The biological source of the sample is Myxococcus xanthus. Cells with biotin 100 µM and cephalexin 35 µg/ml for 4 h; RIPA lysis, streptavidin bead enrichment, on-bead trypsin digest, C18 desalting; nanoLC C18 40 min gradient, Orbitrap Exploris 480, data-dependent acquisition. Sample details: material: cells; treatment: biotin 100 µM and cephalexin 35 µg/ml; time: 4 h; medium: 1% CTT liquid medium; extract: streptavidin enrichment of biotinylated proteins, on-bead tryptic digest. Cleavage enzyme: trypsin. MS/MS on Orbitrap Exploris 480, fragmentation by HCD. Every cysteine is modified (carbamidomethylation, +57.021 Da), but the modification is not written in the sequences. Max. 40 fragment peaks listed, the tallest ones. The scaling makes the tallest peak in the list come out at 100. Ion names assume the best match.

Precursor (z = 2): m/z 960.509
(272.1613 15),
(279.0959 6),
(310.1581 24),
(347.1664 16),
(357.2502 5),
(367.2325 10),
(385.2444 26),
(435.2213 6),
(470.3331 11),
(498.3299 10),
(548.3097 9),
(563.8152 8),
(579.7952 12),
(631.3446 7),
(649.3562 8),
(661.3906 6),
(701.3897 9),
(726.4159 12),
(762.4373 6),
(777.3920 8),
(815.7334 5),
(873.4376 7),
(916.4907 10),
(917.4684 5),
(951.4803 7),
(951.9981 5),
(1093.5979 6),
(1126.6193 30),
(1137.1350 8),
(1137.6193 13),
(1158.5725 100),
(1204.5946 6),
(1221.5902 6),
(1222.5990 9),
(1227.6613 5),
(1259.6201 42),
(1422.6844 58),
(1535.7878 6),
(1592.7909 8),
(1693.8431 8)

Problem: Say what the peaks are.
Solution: 272.1613 -> ITG internal, 347.1664 -> y3, 357.2502 -> a4, 367.2325 -> b4-H2O, 385.2444 -> b4, 435.2213 -> TGIY internal, 470.3331 -> a5, 498.3299 -> b5, 579.7952 -> y11++, 661.3906 -> b6, 701.3897 -> y6, 762.4373 -> b7, 873.4376 -> y8, 951.9981 -> precursor-NH3++, 1158.5725 -> y11, 1259.6201 -> y12, 1422.6844 -> y13, 1592.7909 -> y15, 1693.8431 -> y16

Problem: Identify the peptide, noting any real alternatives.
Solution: LITGIYTPTSGDLQIN[+0.9840]GR [0.95]

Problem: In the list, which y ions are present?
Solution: y3, y6, y8, y11, y12, y13, y15 and y16.

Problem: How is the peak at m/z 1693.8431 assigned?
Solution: For m/z 1693.8431, the assignment is y16: the last 16 residues (TGIYTPTSGDLQINGR), charge 1+.

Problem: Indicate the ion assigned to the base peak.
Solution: Assignment for m/z 1158.5725: y11, i.e. the last 11 residues (PTSGDLQINGR), charge 1+.

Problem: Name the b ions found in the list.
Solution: b4, b5, b6 and b7.